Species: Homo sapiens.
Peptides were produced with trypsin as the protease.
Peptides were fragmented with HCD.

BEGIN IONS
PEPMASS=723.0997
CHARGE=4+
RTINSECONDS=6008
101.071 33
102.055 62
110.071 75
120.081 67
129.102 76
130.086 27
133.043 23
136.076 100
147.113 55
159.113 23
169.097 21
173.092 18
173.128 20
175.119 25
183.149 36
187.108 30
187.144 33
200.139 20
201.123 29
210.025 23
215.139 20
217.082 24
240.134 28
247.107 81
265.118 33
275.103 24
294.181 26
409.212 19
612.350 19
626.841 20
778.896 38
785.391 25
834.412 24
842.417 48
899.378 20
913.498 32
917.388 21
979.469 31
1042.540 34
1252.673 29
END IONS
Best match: VSATDLDTDTNAQITYSLHGPGAHEFK as its M+1 isotope [90%]
Modifications: none; Calculated mass: 2887.3624 Da; Bond coverage: 7 of 26; Protein: Protocadherin Fat 2 (FAT2, Q9NYQ8); Residues: 3033-3059; Organism: Homo sapiens; Precursor neutral mass: 2888.370 Da (M+1 peak); Order not shown by the fragments: V1-S2, A3-Q13, I14-L18, P21-E25
Marked peaks:
136.076,imm(Y)
247.107,int TY-H2O
129.102,y1-H2O
110.071,imm(H)
120.081,imm(F)
102.055,imm(E)
147.113,y1
842.417,y8
778.896,y14++
265.118,int TY
101.071,imm(Q)
187.144,int IT-CO
979.469,y9
187.108,b2
201.123,int SL
240.134,b3-H2O
130.086,y1-NH3
294.181,y2
785.391,y7
217.082,int TD
834.412,y15-NH3++
159.113,a2
169.097,b2-H2O
173.128,int SL-CO
215.139,int IT
173.092,int AT